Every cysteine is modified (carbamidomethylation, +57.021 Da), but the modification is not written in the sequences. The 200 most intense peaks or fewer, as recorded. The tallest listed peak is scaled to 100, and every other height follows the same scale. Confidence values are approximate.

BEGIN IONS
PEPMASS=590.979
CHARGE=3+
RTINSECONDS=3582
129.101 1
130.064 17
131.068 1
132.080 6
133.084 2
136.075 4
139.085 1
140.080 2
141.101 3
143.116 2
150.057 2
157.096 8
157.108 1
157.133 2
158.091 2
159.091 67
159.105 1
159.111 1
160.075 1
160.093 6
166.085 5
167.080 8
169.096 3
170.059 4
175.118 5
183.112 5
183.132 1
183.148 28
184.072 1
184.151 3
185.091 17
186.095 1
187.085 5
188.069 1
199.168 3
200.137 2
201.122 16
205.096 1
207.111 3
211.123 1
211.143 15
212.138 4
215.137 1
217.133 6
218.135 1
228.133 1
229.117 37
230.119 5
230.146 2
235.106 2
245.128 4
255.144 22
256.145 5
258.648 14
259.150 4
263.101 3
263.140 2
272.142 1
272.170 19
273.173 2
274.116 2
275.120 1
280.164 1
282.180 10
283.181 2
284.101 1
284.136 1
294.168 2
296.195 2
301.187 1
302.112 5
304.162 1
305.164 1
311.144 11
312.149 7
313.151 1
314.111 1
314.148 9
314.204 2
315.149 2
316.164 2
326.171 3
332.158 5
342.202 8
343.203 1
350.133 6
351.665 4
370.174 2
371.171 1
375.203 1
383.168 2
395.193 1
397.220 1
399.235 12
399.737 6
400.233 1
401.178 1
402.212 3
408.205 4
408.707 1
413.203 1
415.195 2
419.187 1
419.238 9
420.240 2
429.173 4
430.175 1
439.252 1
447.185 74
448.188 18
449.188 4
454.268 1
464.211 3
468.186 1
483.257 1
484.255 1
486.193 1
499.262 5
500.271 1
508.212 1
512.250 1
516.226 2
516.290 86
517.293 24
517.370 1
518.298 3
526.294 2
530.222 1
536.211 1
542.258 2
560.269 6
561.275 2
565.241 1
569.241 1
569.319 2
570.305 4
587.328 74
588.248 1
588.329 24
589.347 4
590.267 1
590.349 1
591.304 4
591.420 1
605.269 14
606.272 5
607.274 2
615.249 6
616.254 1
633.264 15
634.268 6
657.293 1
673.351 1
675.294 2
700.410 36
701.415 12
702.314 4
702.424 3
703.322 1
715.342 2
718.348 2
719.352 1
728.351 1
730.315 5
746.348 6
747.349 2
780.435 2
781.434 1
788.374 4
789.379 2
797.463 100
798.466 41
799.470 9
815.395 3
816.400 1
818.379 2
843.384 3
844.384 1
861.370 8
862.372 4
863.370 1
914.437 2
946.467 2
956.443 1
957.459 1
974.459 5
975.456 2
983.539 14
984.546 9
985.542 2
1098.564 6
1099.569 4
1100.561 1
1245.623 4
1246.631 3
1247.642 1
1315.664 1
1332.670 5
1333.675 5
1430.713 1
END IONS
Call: IDIPSFDWPIAPFPR - 0.99
Mods: none; Matched intensity: 79%; Backbone bonds with an ion: 13 of 14; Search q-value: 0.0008; Observed mass: 1769.915 Da; Order not shown by the fragments: I1-D2
What each peak is: [(797.46, "y7"), (516.29, "y4"), (447.19, "internal PSFD"), (587.33, "y5"), (159.09, "imm(W)"), (798.47, "y7 isotope"), (229.12, "b2"), (700.41, "y6"), (183.15, "internal IP-CO"), (517.29, "y4 isotope"), (588.33, "y5 isotope"), (255.14, "y2-NH3"), (272.17, "y2"), (448.19, "internal PSFD isotope"), (185.09, "internal PS"), (201.12, "a2"), (211.14, "internal IP"), (633.26, "internal PSFDW"), (983.54, "y8"), (258.65, "y4++"), (701.42, "y6 isotope"), (399.24, "y7++"), (282.18, "internal PIA"), (314.15, "internal PSF-H2O"), (799.47, "y7 2nd isotope"), (984.55, "y8 isotope"), (419.24, "y3"), (157.10, "internal PS-CO"), (167.08, "internal PS-H2O"), (342.20, "b3"), (350.13, "internal SFD"), (217.13, "internal PF-CO"), (399.74, "y7++ isotope"), (634.27, "internal PSFDW isotope"), (1098.56, "y9"), (974.46, "b8"), (499.26, "y4-NH3"), (332.16, "internal PSF"), (1332.67, "y11"), (230.12, "b2 isotope"), (256.15, "internal WP-CO"), (175.12, "y1"), (1333.68, "y11 isotope"), (730.32, "internal PSFDWP"), (302.11, "internal DW"), (449.19, "internal PSFD 2nd isotope"), (570.31, "y5-NH3"), (245.13, "internal PF"), (788.37, "b7"), (1099.57, "y9 isotope"), (259.15, "y4++ isotope"), (1245.62, "y10"), (1246.63, "y10 isotope"), (518.30, "y4 2nd isotope"), (326.17, "internal DIP"), (402.21, "y3-NH3"), (184.15, "internal IP-CO isotope"), (141.10, "internal AP-CO"), (207.11, "internal SF-CO"), (169.10, "internal AP"), (263.10, "internal FD"), (702.42, "y6 2nd isotope"), (985.54, "y8 2nd isotope"), (975.46, "b8 isotope"), (274.12, "internal DW-CO"), (273.17, "y2 isotope"), (235.11, "internal SF"), (789.38, "b7 isotope"), (946.47, "a8"), (420.24, "y3 isotope"), (294.17, "y5++"), (780.44, "y7-NH3"), (283.18, "internal PIA isotope"), (315.15, "internal PSF-H2O isotope"), (314.20, "a3"), (316.16, "internal APF"), (158.09, "y1-NH3"), (284.14, "internal WP"), (956.44, "b8-H2O"), (1247.64, "y10 2nd isotope"), (673.35, "b6"), (186.10, "internal PS isotope"), (413.20, "internal DIPS"), (157.11, "y1-H2O"), (536.21, "internal SFDW"), (397.22, "internal WPI"), (218.14, "internal PF-CO isotope"), (439.25, "b4"), (512.25, "internal DWPI"), (781.43, "y7-NH3 isotope"), (343.20, "b3 isotope")]

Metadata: Sample conditions: material: liver. Digestion was done with trypsin. Fragmentation by HCD.